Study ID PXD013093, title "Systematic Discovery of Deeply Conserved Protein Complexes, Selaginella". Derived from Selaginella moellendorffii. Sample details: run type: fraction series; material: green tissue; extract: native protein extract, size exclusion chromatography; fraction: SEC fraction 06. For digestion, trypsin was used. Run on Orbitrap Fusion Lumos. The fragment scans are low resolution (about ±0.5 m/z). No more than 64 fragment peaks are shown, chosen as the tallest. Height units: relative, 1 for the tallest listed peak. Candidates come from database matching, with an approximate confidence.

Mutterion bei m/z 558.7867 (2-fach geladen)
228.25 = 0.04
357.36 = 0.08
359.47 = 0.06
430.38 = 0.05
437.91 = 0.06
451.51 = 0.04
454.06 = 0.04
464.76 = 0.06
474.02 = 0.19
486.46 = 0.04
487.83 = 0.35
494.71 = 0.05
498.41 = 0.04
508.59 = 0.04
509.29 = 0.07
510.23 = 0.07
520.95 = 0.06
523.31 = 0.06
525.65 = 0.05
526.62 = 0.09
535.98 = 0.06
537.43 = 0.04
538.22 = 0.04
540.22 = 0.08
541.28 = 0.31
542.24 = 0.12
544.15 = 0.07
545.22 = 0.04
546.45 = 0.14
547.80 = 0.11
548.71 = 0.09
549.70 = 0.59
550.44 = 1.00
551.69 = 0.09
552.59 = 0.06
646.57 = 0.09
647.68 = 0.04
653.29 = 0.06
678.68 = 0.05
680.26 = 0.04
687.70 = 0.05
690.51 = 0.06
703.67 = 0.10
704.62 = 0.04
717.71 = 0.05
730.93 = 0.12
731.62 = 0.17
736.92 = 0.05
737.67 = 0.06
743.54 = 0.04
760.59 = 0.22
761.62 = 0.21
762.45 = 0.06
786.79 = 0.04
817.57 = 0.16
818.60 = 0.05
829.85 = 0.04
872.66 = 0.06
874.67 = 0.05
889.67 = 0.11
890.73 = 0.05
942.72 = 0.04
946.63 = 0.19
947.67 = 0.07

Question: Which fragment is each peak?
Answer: y3 359.47 | y4 430.38 | y6 646.57 | y7 703.67 | y8 817.57 | y9 946.63 | y9++ 474.02 | b10 942.72 | prec-H2O++ 549.70 | y6 M+1 647.68 | y7 M+1 704.62 | y8 M+1 818.60 | y9 M+1 947.67

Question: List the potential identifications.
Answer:
1) AVENGSEAALR | 99%

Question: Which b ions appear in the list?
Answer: b10.

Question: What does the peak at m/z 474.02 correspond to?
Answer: m/z 474.02 is assigned as y9++, that is, the last 9 residues (ENGSEAALR), charge 2+.